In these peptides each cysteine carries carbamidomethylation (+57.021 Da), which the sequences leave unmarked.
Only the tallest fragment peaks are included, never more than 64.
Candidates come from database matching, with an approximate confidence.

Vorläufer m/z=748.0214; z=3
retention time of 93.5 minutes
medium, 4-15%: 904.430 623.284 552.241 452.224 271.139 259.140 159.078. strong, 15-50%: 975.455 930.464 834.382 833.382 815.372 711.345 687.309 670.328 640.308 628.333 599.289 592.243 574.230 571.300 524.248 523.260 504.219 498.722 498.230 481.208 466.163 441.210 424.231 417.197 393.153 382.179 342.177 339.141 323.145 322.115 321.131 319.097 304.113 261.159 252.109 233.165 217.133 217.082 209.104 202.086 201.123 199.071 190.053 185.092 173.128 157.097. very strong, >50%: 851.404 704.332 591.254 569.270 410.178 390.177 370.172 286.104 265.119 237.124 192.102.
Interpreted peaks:
390.18  y3
504.22  y4
591.25  y5
704.33  y6
851.40  y7
265.12  b2
833.38  b9
904.43  b10
975.46  b11
574.23  y5-NH3
834.38  y7-NH3
417.20  y7-H2O^2+
687.31  b7-H2O
815.37  b9-H2O
237.12  a2
271.14  int. AGAA
286.10  int. SES-H2O
304.11  int. SES
321.13  int. SNH-H2O
323.15  int. NHA
339.14  int. SNH
370.17  int. PSGQ
410.18  int. SNHA
441.21  int. PSGQA
452.22  int. ISNH
498.23  int. PSGQAG
Best hit: YTPSGQAGAAASESLFISNHAY (good)
Molecular formula: C99H144N26O34
Monoisotopic mass: 2241.0338 Da
Error: +3.8 ppm
Matched intensity: 49%
Backbone bonds with an ion: 9 of 21

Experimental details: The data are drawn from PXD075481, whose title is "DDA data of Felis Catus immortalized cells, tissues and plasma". Origin (species): Felis catus. Sample details: material: brain tissue; health: healthy. Enzyme used for proteolysis: trypsin. Note that the data were acquired on Q Exactive HF with HCD fragmentation.